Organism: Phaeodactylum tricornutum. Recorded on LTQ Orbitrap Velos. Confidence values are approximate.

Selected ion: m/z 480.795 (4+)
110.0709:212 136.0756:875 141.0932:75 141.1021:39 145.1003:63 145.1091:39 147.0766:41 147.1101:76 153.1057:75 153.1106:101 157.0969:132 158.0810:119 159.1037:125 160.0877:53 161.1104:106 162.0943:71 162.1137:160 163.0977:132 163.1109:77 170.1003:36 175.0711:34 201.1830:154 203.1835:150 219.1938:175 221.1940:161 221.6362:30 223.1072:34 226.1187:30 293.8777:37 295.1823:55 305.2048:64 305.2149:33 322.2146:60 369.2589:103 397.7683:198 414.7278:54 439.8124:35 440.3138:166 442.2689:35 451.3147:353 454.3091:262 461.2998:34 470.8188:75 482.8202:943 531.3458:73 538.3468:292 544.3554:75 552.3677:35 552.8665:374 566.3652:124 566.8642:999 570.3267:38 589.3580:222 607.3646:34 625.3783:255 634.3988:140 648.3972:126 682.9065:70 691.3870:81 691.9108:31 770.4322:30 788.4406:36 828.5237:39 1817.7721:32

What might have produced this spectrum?
[iTRAQ8plex]-K[iTRAQ8plex]GIGPAYSSK[iTRAQ8plex]
Probability correct: 99%
Next best: none found

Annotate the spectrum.
566.8642 -> b6++, 482.8202 -> b4++, 136.0756 -> immonium Y, 451.3147 -> y1, 538.3468 -> y2, 454.3091 -> b3++, 625.3783 -> y3, 397.7683 -> b2++, 648.3972 -> b7++, 369.2589 -> b1++, 531.3458 -> b5++, 682.9065 -> b8-H2O++, 147.0766 -> SS-CO internal, 788.4406 -> y4, 175.0711 -> SS internal, 607.3646 -> y3-H2O, 305.2149 -> cleaved tag, 691.9108 -> b8++, 226.1187 -> GPA internal, 770.4322 -> y4-H2O

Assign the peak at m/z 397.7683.
m/z: 397.7683 | Ion: b2++ | Description: the first 2 residues (KG), charge 2+

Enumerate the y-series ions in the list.
y1, y2, y3 and y4.